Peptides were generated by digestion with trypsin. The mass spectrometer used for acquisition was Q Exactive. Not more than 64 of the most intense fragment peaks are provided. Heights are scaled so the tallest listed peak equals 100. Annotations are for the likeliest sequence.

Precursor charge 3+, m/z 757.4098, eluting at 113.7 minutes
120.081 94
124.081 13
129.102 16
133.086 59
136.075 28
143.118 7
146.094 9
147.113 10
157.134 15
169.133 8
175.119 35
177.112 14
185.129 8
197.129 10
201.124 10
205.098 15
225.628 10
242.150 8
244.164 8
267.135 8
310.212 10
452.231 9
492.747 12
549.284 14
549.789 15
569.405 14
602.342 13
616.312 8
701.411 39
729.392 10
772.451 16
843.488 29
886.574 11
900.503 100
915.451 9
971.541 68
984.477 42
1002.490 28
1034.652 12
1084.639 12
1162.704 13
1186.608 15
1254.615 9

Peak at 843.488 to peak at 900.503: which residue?
The residue matching the gap of 57.015 is glycine (G), residue mass 57.021.

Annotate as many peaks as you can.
{"Imm-Y": 136.075, "internal AL-CO": 157.134, "internal PV-CO": 169.133, "y1": 175.119, "internal AL": 185.129, "internal PV": 197.129, "internal SI": 201.124, "internal IAG": 242.150, "y4": 602.342, "b6": 616.312, "y5": 701.411, "b7": 729.392, "y6": 772.451, "y7": 843.488, "y8": 900.503, "b9": 915.451, "y9": 971.541, "b10-H2O": 984.477, "b10": 1002.490, "y10": 1084.639, "b12": 1186.608}

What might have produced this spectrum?
APVNYALEGSIAIAGAAVQWLR (confidence 0.90)

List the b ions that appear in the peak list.
b6, b7, b9, b10 and b12.

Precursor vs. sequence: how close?
theoretical_mz=757.4146; error=-6.3 ppm.

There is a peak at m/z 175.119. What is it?
The identity of the m/z 175.119 peak is y1: the last residue (R), charge 1+.

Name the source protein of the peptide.
glycerol kinase (LOC101259139, A0A3Q7FRX8), residues 307 to 328.